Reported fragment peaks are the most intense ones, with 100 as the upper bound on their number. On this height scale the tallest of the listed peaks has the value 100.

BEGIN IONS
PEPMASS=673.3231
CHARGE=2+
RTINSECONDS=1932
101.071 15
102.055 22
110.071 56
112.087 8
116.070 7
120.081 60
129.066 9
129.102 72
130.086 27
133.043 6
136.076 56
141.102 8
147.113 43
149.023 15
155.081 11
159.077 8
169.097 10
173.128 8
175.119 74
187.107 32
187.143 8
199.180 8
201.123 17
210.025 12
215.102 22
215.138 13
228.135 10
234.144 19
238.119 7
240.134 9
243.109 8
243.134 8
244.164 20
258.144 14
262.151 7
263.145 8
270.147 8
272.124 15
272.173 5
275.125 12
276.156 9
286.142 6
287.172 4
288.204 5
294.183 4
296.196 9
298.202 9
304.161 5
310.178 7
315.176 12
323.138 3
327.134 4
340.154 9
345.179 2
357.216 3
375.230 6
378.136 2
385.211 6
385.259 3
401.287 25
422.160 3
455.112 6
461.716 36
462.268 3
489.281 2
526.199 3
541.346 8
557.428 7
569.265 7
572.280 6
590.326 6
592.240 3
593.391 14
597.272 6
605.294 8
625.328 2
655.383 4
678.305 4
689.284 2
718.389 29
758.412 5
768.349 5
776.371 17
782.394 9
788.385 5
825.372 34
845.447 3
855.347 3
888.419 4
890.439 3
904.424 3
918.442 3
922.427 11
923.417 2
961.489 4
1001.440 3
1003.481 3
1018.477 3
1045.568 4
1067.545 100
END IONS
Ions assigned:
| m/z | ion |
|---|---|
| 147.113 | y1 +K |
| 234.144 | y2 +S |
| 572.280 | y5 +SNH |
| 776.371 | y7 +GF |
| 904.424 | y8 +Q |
| 1018.477 | y9 +N |
| 215.102 | b2 +DV |
| 129.102 | y1-H2O |
| 130.086 | y1-NH3 |
| 1001.440 | y9-NH3 |
| 310.178 | b3-H2O |
| 187.107 | a2 |
| 101.071 | immonium Q |
| 110.071 | immonium H |
| 120.081 | immonium F |
Best match: DVINQGFSNHSK, probability 90%
Modifications: none; Elemental formula: C57H88N18O20; Calculated monoisotopic mass: 1344.6422 Da; Precursor error: -7.9 ppm; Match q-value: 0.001; Order not shown by the fragments: D1-V2, G6-F7, S8-H10

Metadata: Sample from Schistosoma mansoni. Adult worms perfused from mice at 45 days, fixed in RNAlater, microdissected; sonicated, RapiGest denaturation, reduction/alkylation, trypsin digestion; nano-LC-MS/MS DDA on Q Exactive HF, Orbitrap Fusion (CID/HCD) or Q Exactive (geLC). The peptides come from proteins digested with trypsin.